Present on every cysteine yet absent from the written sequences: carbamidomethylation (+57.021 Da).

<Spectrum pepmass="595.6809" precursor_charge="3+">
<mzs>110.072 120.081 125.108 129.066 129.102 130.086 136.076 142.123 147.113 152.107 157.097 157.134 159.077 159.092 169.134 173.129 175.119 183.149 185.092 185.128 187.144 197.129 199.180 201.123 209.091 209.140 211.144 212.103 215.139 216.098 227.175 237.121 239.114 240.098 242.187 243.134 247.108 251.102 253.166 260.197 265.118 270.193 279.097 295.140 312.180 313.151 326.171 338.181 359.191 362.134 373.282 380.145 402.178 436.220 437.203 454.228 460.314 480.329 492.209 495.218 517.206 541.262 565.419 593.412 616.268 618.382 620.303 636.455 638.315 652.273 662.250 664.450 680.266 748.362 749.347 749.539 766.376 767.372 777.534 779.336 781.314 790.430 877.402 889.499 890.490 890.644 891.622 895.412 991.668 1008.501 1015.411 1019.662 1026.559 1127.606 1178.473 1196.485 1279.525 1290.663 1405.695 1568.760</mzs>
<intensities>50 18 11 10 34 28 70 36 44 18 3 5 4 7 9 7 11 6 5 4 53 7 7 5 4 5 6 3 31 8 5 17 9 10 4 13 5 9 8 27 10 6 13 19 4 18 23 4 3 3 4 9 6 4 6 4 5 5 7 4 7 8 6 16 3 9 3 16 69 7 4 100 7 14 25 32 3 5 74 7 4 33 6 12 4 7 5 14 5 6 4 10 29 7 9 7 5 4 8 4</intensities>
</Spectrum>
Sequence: no confident match
Neutral mass: 1784.021 Da

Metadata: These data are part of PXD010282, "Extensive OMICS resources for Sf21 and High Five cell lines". Organisms in this study: Spodoptera frugiperda and Trichoplusia ni. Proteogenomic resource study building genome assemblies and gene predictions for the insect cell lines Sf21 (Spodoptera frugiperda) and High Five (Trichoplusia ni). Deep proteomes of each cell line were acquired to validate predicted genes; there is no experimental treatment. Conditions of this sample: strain: Sf21; material: cells; extract: tryptic peptides, high pH reversed-phase prefractionated; method: MaxQuant Andromeda peak list, HCD FTMS. The enzyme used for digestion was trypsin. The software merged each recognised isotope cluster into one peak at charge 1.